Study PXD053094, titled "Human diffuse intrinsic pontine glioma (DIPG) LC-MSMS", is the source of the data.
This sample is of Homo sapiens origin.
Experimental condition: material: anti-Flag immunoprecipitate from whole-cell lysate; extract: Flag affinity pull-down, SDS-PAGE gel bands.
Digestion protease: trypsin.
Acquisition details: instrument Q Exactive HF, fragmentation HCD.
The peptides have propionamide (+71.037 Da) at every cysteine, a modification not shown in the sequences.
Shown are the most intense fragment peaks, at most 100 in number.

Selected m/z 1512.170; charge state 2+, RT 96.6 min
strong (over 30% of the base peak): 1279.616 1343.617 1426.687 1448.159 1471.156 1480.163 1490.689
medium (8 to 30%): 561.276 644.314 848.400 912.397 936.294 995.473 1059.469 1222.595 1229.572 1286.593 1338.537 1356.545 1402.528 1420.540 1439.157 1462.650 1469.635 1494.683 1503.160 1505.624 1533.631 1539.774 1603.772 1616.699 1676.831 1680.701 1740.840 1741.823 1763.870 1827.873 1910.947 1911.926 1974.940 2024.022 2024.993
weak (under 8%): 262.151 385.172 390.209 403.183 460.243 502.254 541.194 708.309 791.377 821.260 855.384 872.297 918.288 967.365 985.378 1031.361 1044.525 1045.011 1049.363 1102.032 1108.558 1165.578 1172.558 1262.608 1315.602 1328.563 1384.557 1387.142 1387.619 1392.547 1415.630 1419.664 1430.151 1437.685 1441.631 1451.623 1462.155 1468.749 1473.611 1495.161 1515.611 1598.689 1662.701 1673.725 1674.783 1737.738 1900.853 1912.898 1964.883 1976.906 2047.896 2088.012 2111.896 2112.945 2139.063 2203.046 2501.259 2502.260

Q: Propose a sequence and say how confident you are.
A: EGSGGGGGM(+15.99)DDIFSHIFGGGLFGFM(+15.99)GNQSR (confident, 99%)

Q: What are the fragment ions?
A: p-CH4SO^2 (1480.163), y14 (1490.689), y14-CH4SO (1426.687), y13 (1343.617), y13-CH4SO (1279.616), y15 (1603.772), p-H2O^2 (1503.160), y15-CH4SO (1539.774), y17-CH4SO (1763.870), y8 (912.397), b16-CH4SO (1469.635), y17 (1827.873), y16-CH4SO (1676.831), y16 (1740.840), y5 (561.276), b15 (1420.540), b16 (1533.631), y8-CH4SO (848.400), y12 (1286.593), y18 (1974.940), b17 (1680.701), b15-CH4SO (1356.545), y9 (1059.469), b17-CH4SO (1616.699), y11 (1229.572), y12-CH4SO (1222.595), b11 (936.294), b15-H2O (1402.528), y19-CH4SO (2024.022), y9-CH4SO (995.473), y6-CH4SO (644.314), y19 (2088.012), b11-H2O (918.288), y6 (708.309), y20 (2203.046), y11-CH4SO (1165.578), b16-H2O (1515.611), a15 (1392.547), y2 (262.151), y3 (390.209), b21 (1964.883), b21-CH4SO (1900.853), b22 (2111.896), b17-H2O (1662.701), b8-H2O (541.194), y10 (1172.558), y7 (855.384), y20^2 (1102.032), b12-H2O (1031.361), b10 (821.260), y19^2 (1044.525), b18 (1737.738), b12 (1049.363), b18-CH4SO (1673.725), y7-CH4SO (791.377), y10-CH4SO (1108.558)

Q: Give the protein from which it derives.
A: DnaJ homolog subfamily A member 2 (DNAJA2, O60884), residues 76 to 105.

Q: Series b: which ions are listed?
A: b10, b11, b12, b15, b16, b17, b18, b21 and b22.